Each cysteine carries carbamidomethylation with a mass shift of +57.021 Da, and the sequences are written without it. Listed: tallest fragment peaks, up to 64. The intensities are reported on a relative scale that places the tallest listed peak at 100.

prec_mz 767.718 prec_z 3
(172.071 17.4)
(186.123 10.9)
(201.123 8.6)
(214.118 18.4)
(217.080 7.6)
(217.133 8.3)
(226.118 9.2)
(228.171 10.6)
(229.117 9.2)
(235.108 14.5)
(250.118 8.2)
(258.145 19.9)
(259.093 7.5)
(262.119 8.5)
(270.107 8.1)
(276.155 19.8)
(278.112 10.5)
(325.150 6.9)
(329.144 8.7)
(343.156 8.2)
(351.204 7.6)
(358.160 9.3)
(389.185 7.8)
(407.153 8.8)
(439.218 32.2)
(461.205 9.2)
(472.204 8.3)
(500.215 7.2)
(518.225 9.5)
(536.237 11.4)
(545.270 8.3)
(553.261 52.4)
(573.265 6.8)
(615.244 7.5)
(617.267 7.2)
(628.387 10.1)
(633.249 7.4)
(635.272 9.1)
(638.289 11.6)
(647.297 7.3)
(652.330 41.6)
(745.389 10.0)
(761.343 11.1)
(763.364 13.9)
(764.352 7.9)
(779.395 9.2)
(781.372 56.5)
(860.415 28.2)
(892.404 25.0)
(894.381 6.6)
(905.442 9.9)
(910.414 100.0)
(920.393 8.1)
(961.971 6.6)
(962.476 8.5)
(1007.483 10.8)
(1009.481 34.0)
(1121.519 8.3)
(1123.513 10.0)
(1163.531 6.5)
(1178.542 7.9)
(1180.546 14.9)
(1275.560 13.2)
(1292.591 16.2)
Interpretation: [Gln->pyro-Glu]-QPAVLHDMREDAAQQPVAVSR
How sure: good
PTMs: cyclisation to pyroglutamate on the N-terminus | Molecular formula: C97H157N31O32S | Calculated monoisotopic mass: 2300.1332 Da | Intensity explained: 9% | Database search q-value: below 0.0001 | Source protein: Transcriptional regulator of iron sulfur clusterassembly (iscR, Q1LPL6) | Position in protein: 140-160 | Order not fixed by the main ion series: Q1-V4, H6-D7, M8-D11, A12-Q15, P16-R21
Fragment matches:
(172.071 17.4) ?
(186.123 10.9) ?
(201.123 8.6) ?
(214.118 18.4) ?
(217.080 7.6) ?
(217.133 8.3) ?
(226.118 9.2) ?
(228.171 10.6) ?
(229.117 9.2) ?
(235.108 14.5) ?
(250.118 8.2) ?
(258.145 19.9) ?
(259.093 7.5) ?
(262.119 8.5) b3-H2O
(270.107 8.1) ?
(276.155 19.8) ?
(278.112 10.5) ?
(325.150 6.9) ?
(329.144 8.7) ?
(343.156 8.2) ?
(351.204 7.6) ?
(358.160 9.3) ?
(389.185 7.8) ?
(407.153 8.8) ?
(439.218 32.2) ?
(461.205 9.2) ?
(472.204 8.3) ?
(500.215 7.2) ?
(518.225 9.5) ?
(536.237 11.4) ?
(545.270 8.3) ?
(553.261 52.4) ?
(573.265 6.8) ?
(615.244 7.5) ?
(617.267 7.2) ?
(628.387 10.1) y6
(633.249 7.4) ?
(635.272 9.1) ?
(638.289 11.6) b11^2
(647.297 7.3) ?
(652.330 41.6) ?
(745.389 10.0) ?
(761.343 11.1) ?
(763.364 13.9) ?
(764.352 7.9) b14-H2O^2
(779.395 9.2) y14^2
(781.372 56.5) ?
(860.415 28.2) ?
(892.404 25.0) ?
(894.381 6.6) ?
(905.442 9.9) y16^2
(910.414 100.0) ?
(920.393 8.1) ?
(961.971 6.6) y17^2
(962.476 8.5) y17^2 iso1
(1007.483 10.8) ?
(1009.481 34.0) ?
(1121.519 8.3) ?
(1123.513 10.0) ?
(1163.531 6.5) ?
(1178.542 7.9) ?
(1180.546 14.9) ?
(1275.560 13.2) b11
(1292.591 16.2) ?
Further peaks fit a co-eluting peptide: VKDGPFTDFNGNVEEVNYEK (3+, m/z 767.69): 228.17 [b2], 276.16 [y2], 439.22 [y3], 553.26 [y4], 652.33 [y5], 745.39 [b7], 781.37 [y6], 860.42 [b8], 910.41 [y7], 1007.48 [b9], 1009.48 [y8], 1121.52 [b10], 1178.54 [b11], 1180.55 [y10], 1292.59 [b12]

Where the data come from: The sample derives from Cupriavidus metallidurans CH34. Recorded for this sample: medium: Tris-buffered mineral salt medium with sodium gluconate. The digestion used trypsin. Fragmentation by HCD; spectra measured on Orbitrap Exploris 480.